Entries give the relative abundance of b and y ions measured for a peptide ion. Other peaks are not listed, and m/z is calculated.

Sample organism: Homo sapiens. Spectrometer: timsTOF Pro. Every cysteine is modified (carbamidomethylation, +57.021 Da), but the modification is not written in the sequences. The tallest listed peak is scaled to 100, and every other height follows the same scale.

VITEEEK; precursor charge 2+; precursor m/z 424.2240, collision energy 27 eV
276.155 42.99 y2,
405.198 50.24 y3,
534.241 42.99 y4,
635.288 70.46 y5,
748.372 100.00 y6

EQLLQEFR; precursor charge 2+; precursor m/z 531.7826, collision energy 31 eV
258.108 37.43 b2,
322.187 36.94 y2,
371.193 50.73 b3,
451.230 54.20 y3,
579.289 29.57 y4,
692.373 100.00 y5,
805.457 26.10 y6,
933.515 72.90 y7

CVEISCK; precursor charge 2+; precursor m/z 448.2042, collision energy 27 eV
307.143 40.45 y2,
389.149 52.00 b3,
394.175 65.92 y3,
502.233 50.88 b4,
507.260 61.28 y4,
636.302 100.00 y5,
735.371 53.17 y6,
749.296 42.19 b6

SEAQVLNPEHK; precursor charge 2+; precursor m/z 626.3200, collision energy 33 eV
284.172 71.24 y2,
510.267 60.94 y4,
515.246 98.83 b5,
624.310 86.23 y5,
628.330 82.76 b6,
737.394 100.00 y6,
742.373 35.62 b7,
836.462 44.82 y7

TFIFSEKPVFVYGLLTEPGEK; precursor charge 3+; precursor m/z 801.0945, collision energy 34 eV
362.207 48.10 b3,
430.230 78.47 y4,
475.753 83.54 b8^2,
509.276 15.19 b4,
559.272 55.08 y5,
598.821 78.47 b10^2,
648.355 77.20 b11^2,
660.320 41.14 y6,
676.858 69.63 y12^2,
758.398 25.32 b13^2,
773.404 26.59 y7,
886.488 44.95 y8,
943.509 74.71 y9,
947.004 100.00 y17^2,
1049.567 41.77 b9,
1077.080 68.36 y19^2,
1106.573 60.74 y10,
1196.635 29.13 b10,
1295.703 32.28 b11,
1352.710 81.01 y12

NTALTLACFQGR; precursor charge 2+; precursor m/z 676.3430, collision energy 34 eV
507.267 55.32 y4,
667.298 7.80 y5,
738.335 19.15 y6,
851.419 50.34 y7,
952.467 100.00 y8,
1065.551 80.13 y9,
1136.588 21.28 y10

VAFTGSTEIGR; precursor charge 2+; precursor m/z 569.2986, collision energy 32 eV
232.140 12.78 y2,
318.181 24.37 b3,
345.224 16.09 y3,
419.229 10.22 b4,
474.267 9.17 y4,
476.250 15.94 b5,
575.315 14.44 y5,
662.347 27.08 y6,
719.368 100.00 y7,
820.416 66.60 y8,
967.484 84.38 y9,
1038.521 26.32 y10

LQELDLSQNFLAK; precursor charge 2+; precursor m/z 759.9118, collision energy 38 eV
371.193 100.00 b3,
478.302 61.43 y4,
484.277 53.56 b4,
592.345 72.85 y5,
599.304 42.85 b5,
720.404 28.56 y6,
807.436 60.01 y7,
920.520 32.86 y8,
1035.547 56.45 y9,
1041.521 28.56 b9,
1148.631 43.58 y10,
1188.589 93.55 b10,
1277.674 35.72 y11

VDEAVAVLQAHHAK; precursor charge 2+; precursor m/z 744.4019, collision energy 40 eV
344.145 100.00 b3,
355.209 42.99 y3,
415.182 57.91 b4,
492.268 57.91 y4,
514.251 79.83 b5,
563.305 76.32 y5,
585.288 57.91 b6,
684.356 71.04 b7,
691.363 51.76 y6,
804.448 45.61 y7,
903.516 73.68 y8,
974.553 69.29 y9,
1073.621 78.08 y10,
1144.659 53.52 y11,
1270.654 49.12 b12,
1388.728 32.45 y13

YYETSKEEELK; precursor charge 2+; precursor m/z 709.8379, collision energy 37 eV
327.134 58.89 b2,
456.177 70.21 b3,
518.282 68.07 y4,
557.224 100.00 b4,
647.325 72.36 y5,
772.351 62.40 b6,
862.452 55.32 y7,
963.499 60.30 y8,
1030.436 51.76 b8,
1092.542 71.63 y9,
1159.479 43.97 b9

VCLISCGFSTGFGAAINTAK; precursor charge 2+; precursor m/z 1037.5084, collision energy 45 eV
260.106 42.31 b2,
373.190 100.00 b3,
433.241 49.51 y4,
546.325 30.76 y5,
573.307 44.70 b5,
733.337 44.70 b6,
745.420 32.69 y8,
937.427 13.46 b8,
949.510 31.25 y10,
1024.459 40.38 b9,
1050.558 18.27 y11,
1137.590 64.40 y12,
1284.658 50.98 y13